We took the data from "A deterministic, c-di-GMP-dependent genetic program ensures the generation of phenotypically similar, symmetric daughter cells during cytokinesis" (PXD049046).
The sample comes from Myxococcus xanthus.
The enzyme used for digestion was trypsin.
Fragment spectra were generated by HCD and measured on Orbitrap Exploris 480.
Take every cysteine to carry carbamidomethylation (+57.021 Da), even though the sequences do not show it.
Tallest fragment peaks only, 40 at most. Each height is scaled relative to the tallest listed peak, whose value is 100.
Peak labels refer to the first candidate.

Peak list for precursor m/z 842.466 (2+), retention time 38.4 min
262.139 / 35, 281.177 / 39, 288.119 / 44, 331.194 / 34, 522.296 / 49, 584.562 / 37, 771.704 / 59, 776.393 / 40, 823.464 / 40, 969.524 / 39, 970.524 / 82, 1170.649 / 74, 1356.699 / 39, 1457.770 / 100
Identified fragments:
y2 262.139
y4 522.296
y7 823.464
y8 970.524
y10 1170.649
y12 1356.699
y13 1457.770
int. TGE 288.119
Peptide candidates:
  LLTGESLFTTVFLN(+0.98)K, probability 98%
Theoretical neutral mass: 1682.9131 Da
Backbone bonds with an ion: 7 of 14